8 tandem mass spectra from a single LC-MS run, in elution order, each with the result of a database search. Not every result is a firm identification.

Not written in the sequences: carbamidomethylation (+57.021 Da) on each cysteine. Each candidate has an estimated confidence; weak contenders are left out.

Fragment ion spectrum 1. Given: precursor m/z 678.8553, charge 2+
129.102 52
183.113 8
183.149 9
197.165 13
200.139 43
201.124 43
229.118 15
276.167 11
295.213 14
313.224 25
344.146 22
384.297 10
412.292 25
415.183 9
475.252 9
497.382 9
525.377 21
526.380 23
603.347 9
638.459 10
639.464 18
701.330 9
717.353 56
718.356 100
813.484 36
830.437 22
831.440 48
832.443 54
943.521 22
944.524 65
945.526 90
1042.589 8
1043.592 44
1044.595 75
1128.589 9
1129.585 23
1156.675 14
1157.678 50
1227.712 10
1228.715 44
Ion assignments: {"y4": 475.252, "y5 +K": 603.347, "y7 +PI": 813.484, "y10 +DAE": 1128.589, "b2 +N(deam)I": 229.118, "b3 +D": 344.146, "b4 +A": 415.183, "y1-H2O": 129.102, "a2": 201.124}
Best candidate: N(deam)IDAEPIKVNDK (more likely than not)
Measured neutral mass: 1355.696 Da

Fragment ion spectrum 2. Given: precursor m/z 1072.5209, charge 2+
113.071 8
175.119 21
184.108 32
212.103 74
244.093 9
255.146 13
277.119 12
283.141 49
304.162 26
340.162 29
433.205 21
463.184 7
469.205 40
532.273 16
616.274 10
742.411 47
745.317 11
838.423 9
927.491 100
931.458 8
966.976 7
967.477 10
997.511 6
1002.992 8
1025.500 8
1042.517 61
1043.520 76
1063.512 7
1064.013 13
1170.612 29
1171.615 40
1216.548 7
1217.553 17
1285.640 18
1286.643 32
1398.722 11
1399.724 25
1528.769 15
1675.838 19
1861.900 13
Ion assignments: nothing assigned
Best candidate: not identified
Measured neutral mass: 2143.027 Da

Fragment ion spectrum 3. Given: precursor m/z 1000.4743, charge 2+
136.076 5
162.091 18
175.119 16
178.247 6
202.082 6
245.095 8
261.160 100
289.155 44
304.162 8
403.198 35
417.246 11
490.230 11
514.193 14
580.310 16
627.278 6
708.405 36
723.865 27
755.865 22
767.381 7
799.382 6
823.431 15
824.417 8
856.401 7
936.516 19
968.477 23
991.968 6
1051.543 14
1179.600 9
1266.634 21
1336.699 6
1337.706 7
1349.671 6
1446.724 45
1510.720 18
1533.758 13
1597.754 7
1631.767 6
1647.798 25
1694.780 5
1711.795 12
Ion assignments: {"y1 +R": 175.119, "y2 +E": 304.162, "y3 +I": 417.246, "y4 +Y": 580.310, "y5 +K": 708.405, "y6 +D": 823.431, "y7 +I": 936.516, "y8 +D": 1051.543, "y9 +Q": 1179.600, "y10 +S": 1266.634, "y12 +PM(ox)": 1510.720, "y12²⁺": 755.865, "y13 +S": 1597.754, "y13²⁺": 799.382, "y14 +N": 1711.795, "y14²⁺": 856.401, "b2 +(+26)-YV": 289.155, "b3 +N": 403.198, "b4 +S": 490.230, "y11-CH4SO": 1349.671, "y12-CH4SO": 1446.724, "y12-CH4SO²⁺": 723.865, "y13-CH4SO": 1533.758, "y13-CH4SO²⁺": 767.381, "y14-CH4SO": 1647.798, "y14-NH3": 1694.780, "a1": 162.091, "a2": 261.160, "p-CH4SO²⁺": 968.477, "p-NH3²⁺": 991.968, "int. NS": 202.082, "int. PM(ox)": 245.095, "immonium Y": 136.076}
Best candidate: (+26)-YVNSPM(ox)SQDIDKYIER (more likely than not)
Measured neutral mass: 1998.934 Da

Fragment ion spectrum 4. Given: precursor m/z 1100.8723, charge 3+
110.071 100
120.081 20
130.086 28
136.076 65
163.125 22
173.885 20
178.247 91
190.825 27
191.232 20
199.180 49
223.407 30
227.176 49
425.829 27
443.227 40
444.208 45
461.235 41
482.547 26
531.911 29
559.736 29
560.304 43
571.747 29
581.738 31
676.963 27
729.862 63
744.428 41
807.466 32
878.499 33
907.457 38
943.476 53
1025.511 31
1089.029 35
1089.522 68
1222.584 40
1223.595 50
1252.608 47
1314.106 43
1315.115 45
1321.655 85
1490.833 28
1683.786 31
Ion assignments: {"y4": 461.235, "y5 +V": 560.304, "y7 +AL": 744.428, "y11": 1252.608, "b2 +LL": 227.176, "b7": 807.466, "b8 +A": 878.499, "b11 +DDN": 1222.584, "b12 +V": 1321.655, "b13²⁺ +H": 729.862, "b16²⁺ +IQN": 907.457, "b19²⁺ +AYE": 1089.029, "b23²⁺": 1314.106, "y1-NH3": 130.086, "y4-H2O": 443.227, "y4-NH3": 444.208, "y9-NH3": 943.476, "a2": 199.180, "immonium H": 110.071, "immonium Y": 136.076, "b19²⁺+i": 1089.522, "b11+i": 1223.595}
Best candidate: LLICHGIADDNVHIQNAYEYSEALVQADK at M+1 (highly likely)
Intensity explained: 66%
Cleavages seen: 13 of 28
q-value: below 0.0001
Measured neutral mass: 3299.595 Da (M+1 peak)

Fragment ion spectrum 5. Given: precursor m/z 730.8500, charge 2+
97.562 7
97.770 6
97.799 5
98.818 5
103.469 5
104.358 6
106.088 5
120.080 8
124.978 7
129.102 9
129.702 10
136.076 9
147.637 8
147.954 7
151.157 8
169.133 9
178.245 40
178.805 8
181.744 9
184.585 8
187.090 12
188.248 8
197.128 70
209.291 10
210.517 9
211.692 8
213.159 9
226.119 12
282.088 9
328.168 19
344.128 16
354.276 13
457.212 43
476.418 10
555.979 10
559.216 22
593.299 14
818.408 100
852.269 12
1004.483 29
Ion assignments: {"y5": 593.299, "y7 +PQ": 818.408, "y8 +W": 1004.483, "b2 +(+26)-LG": 197.128, "b3 +M": 328.168, "b4 +E": 457.212, "y1-H2O": 129.102, "a2": 169.133, "int. PQ": 226.119, "int. PQMSD": 559.216}
Best candidate: (+26)-LGMEWPQMSDLK (about even)
Measured neutral mass: 1459.685 Da

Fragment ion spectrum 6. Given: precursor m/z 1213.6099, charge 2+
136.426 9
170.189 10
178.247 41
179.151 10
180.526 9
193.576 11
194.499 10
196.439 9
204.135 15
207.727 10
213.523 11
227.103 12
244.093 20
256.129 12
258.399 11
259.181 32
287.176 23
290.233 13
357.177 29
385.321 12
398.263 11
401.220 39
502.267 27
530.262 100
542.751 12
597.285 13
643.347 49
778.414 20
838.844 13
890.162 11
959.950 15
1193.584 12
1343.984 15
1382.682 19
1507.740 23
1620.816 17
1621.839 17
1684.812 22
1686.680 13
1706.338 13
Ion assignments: {"y2 +GK": 204.135, "y7": 778.414, "y13": 1382.682, "y16 +STN": 1684.812, "b2 +(+26)-IF": 287.176, "b3 +N": 401.220, "b4 +E": 530.262, "b5 +L": 643.347, "y16-CH4SO": 1620.816, "a2": 259.181, "a4": 502.267, "int. NE": 244.093, "int. NEL": 357.177}
Best candidate: (+26)-IFNELVSTNTSSTEVSM(ox)QVIGK (about even)
Measured neutral mass: 2425.205 Da

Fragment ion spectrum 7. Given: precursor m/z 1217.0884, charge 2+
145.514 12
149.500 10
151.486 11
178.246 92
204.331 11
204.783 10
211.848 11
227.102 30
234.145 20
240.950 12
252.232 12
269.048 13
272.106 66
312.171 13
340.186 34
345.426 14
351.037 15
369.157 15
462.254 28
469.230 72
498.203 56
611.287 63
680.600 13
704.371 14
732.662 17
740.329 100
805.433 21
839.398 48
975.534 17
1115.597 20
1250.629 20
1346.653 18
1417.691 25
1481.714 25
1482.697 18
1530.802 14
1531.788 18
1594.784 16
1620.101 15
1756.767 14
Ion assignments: {"y2 +SK": 234.145, "y4 +DL": 462.254, "y7 +TEL": 805.433, "y9 +GL": 975.534, "y12 +AGM(ox)": 1250.629, "y14 +AC": 1481.714, "y15 +L": 1594.784, "b2 +(+26)-MN": 272.106, "b3 +P": 369.157, "b4 +E": 498.203, "b5 +L": 611.287, "b6 +E": 740.329, "b7 +V": 839.398, "y11-CH4SO": 1115.597, "y14-CH4SO": 1417.691, "int. PE": 227.102, "int. PEL": 340.186, "int. PELE": 469.230}
Best candidate: (+26)-MNPELEVLACAGM(ox)GLTELDLSK (highly likely)
Intensity explained: 64%
Cleavages seen: 12 of 21
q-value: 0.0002
Measured neutral mass: 2432.162 Da

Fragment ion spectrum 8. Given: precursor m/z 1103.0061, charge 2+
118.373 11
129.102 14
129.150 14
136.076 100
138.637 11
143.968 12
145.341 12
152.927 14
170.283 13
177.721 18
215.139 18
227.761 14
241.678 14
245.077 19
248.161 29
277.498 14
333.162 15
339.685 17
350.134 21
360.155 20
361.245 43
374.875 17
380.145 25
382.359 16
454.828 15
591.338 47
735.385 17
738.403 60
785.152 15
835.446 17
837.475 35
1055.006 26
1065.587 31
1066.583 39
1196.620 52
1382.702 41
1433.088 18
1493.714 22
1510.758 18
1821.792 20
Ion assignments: {"y2 +TK": 248.161, "y3 +L": 361.245, "y5 +SE(me)": 591.338, "y6 +F": 738.403, "y7 +V": 837.475, "y9 +DI": 1065.587, "y10 +M": 1196.620, "y11 +W": 1382.702, "y12 +Q": 1510.758, "b3 +ADY": 350.134, "y1-H2O": 129.102, "int. LT": 215.139, "int. DE": 245.077, "int. DYT": 380.145, "immonium Y": 136.076, "y9+i": 1066.583}
Best candidate: ADYTDEQWMDIVFSE(me)LTK (highly likely)
Intensity explained: 61%
Cleavages seen: 10 of 17
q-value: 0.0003
Measured neutral mass: 2203.998 Da

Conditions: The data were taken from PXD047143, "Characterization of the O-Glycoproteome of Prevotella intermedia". The sample was prepared from Prevotella intermedia ATCC 25611 = DSM 20706. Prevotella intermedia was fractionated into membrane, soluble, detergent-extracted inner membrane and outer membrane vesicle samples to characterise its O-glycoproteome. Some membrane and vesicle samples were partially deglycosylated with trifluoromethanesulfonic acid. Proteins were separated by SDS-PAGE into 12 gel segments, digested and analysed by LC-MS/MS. For digestion, trypsin was used. Data acquired on Orbitrap Fusion Lumos.